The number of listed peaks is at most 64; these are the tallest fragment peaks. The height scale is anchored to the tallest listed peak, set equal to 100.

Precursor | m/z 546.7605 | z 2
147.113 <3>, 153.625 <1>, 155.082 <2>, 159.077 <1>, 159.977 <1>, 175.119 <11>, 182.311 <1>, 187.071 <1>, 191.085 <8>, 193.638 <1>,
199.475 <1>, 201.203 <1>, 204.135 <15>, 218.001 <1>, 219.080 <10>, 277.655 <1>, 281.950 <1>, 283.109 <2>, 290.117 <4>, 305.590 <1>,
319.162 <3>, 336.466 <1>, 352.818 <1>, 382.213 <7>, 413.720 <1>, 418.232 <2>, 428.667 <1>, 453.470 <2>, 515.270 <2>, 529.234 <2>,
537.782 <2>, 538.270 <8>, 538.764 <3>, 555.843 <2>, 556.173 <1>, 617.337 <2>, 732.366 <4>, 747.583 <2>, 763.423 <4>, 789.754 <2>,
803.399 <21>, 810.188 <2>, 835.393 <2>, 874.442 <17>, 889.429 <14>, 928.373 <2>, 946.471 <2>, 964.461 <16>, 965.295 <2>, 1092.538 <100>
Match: M(ox)AAADSVQQR
Probability correct: 99%
Close rivals: none in contention
Mods: oxidation on M1; Calculated monoisotopic mass: 1091.5030 Da; Precursor mass error: +3.2 ppm; Matched intensity: 26%; Backbone bonds with an ion: 5 of 9; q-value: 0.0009
Ion assignments: y1 at 175.119; y5 at 617.337; y6 at 732.366; y7 at 803.399; y8 at 874.442; b2 at 219.080; b3 at 290.117; b2-CH4SO at 155.082; a2 at 191.085

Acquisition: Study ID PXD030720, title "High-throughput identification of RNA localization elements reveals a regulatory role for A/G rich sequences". The sample was sourced from Mus musculus. The study identifies RNA sequence elements in mouse 3′ UTRs that direct transcripts to neurites, using a massively parallel reporter assay in neuronal cell lines. Proteins binding the identified localization elements were found by pull-down with desthiobiotinylated RNA probes from lysates of differentiated CAD or N2a cells, followed by LC-MS/MS. Sample details: material: RNA pull-down eluate from differentiated neuronal cell lysate; extract: desthiobiotinylated RNA affinity purification. Proteolysis: trypsin. Note that the instrument was Q Exactive HF. The software merged each recognised isotope cluster into one peak at charge 1.